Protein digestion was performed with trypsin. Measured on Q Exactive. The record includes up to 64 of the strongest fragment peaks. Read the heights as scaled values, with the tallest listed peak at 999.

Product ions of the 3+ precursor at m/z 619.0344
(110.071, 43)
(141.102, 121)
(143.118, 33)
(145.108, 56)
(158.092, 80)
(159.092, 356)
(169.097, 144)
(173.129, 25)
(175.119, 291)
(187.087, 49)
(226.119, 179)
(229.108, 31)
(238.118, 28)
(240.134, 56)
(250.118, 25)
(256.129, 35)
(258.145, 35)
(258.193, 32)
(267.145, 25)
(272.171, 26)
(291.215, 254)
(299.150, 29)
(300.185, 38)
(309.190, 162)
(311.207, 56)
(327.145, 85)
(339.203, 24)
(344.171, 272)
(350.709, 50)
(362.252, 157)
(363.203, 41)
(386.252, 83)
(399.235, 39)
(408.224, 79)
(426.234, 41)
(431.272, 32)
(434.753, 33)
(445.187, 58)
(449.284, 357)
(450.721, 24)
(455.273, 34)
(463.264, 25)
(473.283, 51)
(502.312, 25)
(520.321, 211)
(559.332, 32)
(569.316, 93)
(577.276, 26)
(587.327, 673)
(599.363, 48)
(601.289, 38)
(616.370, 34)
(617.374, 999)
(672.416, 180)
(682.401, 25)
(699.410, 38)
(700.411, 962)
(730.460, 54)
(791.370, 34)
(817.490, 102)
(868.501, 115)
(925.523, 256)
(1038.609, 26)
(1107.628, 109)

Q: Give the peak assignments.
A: y(5) 617.374, b(6) 700.411, b(5) 587.327, y(3) 449.284, b(9) 925.523, y(1) 291.215, y(4) 520.321, a(6) 672.416, int. PAG 226.119, y(5)²⁺ 309.190, y(2) 362.252, int. PA 169.097, int. PA-CO 141.102, b(8) 868.501, b(11)-H2O 1107.628, y(7) 817.490, b(5)-H2O 569.316, b(3) 386.252, whole tag 145.108, int. GIS-H2O 240.134, y(6) 730.460, b(4) 473.283, y(5)-H2O 599.363, int. PAGIS 426.234, y(5)-H2O²⁺ 300.185, int. PAS 256.129, int. GIS 258.145, b(4)-H2O 455.273, b(1) 258.193, y(3)-H2O 431.272, a(5) 559.332, int. PAS-H2O 238.118, b(10) 1038.609, y(4)-H2O 502.312, b(6)-H2O 682.401, int. LPAG 339.203

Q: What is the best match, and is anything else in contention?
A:
  [+144.1021]-LGASNLPAGISLPASAK[+144.1021] - 99%

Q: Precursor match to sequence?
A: Using the theoretical m/z of 619.0346, one obtains an error of -0.2 ppm.

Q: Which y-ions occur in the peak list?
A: y1, y2, y3, y4, y5, y6 and y7.